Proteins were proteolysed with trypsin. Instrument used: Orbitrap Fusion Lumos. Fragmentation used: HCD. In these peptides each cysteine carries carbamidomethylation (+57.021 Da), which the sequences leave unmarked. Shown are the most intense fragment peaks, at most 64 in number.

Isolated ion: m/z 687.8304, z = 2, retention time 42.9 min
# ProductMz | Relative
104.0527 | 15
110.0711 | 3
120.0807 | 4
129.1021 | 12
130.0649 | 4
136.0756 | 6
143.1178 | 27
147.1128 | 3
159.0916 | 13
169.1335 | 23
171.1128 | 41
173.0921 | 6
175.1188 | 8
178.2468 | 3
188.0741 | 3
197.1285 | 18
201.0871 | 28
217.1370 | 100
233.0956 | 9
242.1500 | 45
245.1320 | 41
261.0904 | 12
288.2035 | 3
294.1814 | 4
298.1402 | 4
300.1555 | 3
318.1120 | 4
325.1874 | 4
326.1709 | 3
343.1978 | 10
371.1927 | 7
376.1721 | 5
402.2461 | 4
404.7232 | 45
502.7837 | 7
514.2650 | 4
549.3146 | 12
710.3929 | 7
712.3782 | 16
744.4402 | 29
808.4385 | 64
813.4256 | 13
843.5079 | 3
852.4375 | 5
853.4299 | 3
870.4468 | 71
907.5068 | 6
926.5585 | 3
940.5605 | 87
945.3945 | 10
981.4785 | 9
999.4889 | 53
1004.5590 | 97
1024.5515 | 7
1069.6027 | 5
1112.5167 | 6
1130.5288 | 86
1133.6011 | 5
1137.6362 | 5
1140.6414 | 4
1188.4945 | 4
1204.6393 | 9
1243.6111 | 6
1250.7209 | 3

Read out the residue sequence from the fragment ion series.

Precursor (2+) at m/z 687.8304: neutral mass 1373.646 Da.

y ions read from the C-terminal end; the starting point is water plus a proton (19.018):
y1 175.1188: +156.1010 = R
y2 288.2035: +113.0847 = L/I
y3 402.2461: +114.0426 = N
y4 549.3146: +147.0685 = F
y5 712.3782: +163.0636 = Y
y6 813.4256: +101.0474 = T
y7 870.4468: +57.0212 = G
y8 999.4889: +129.0421 = E
y9 1130.5288: +131.0399 = M
y10 1243.6111: +113.0823 = L/I
Spacing between the final y ion and MH+: 131.04 = M

Series: b; read from: N-terminus; start: a proton (1.007):
b2 245.1320: +244.1247 = maybe F + P, or L/I + M; order not shown
b3 376.1721: +131.0401 = M

MIMEGTYFNIR, calculated mass 1373.647 Da, is the peptide that was matched. Caveat: nothing in these steps tells L from I.

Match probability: 99%
Interpreted peaks: 175.1188 is y1, 288.2035 is y2, 402.2461 is y3, 549.3146 is y4, 712.3782 is y5, 813.4256 is y6, 870.4468 is y7, 999.4889 is y8, 1130.5288 is y9, 1243.6111 is y10, 245.1320 is b2, 376.1721 is b3, 852.4375 is y7-H2O, 981.4785 is y8-H2O, 1112.5167 is y9-H2O, 217.1370 is a2, 233.0956 is int. ME-CO, 261.0904 is int. ME, 318.1120 is int. MEG, 104.0527 is Imm-M, 120.0807 is Imm-F, 136.0756 is Imm-Y
Another precursor seems to contribute: KILEESLIISQVHADLVR, charge 3, m/z 688.40; its peaks: 710.3929 is y6, 926.5585 is b8, 1024.5515 is y9, 1137.6362 is y10, 1250.7209 is y11